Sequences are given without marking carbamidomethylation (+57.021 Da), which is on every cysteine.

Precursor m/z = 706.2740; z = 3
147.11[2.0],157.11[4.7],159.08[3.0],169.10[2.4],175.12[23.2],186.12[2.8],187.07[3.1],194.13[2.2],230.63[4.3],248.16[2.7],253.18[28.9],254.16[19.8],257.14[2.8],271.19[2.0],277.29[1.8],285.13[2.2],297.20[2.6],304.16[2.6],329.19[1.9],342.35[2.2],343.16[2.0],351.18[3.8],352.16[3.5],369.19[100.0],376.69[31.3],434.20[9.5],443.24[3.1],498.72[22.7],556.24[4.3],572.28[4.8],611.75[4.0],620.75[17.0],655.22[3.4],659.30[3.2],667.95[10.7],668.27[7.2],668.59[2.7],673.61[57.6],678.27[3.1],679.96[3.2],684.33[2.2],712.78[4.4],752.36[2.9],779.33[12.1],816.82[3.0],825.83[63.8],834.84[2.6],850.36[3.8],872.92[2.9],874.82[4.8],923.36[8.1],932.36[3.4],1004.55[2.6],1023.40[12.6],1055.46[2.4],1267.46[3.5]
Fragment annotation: y1-18 = 157.11; y1 = 175.12; y3^2 = 230.63; b2 = 254.16; y2 = 304.16; b3-18 = 351.18; b3-17 = 352.16; b3 = 369.19; y5^2 = 376.69; y6^2 = 434.20; y3-17 = 443.24; y7^2 = 498.72; y8^2 = 556.24; y4-17 = 572.28; y9-18^2 = 611.75; y9^2 = 620.75; precursor-98^3 = 673.61; y10^2 = 678.27; y11-98^2 = 712.78; y5 = 752.36; b7-98 = 779.33; y13-98^2 = 825.83; y6-17 = 850.36; y13^2 = 874.82; b9-98 = 1023.40; b11-98 = 1267.46
Putative peptide: RPDPES(ph)DEDEDYERER (confidence 99%)
Theoretical neutral mass: 2115.8019 Da
Cleavages seen: 11 of 15
Precursor neutral mass: 2115.800 Da

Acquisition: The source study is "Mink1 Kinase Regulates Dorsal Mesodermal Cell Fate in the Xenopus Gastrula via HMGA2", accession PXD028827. In terms of species, the sample is from Xenopus tropicalis. The instrument was LTQ Orbitrap Elite.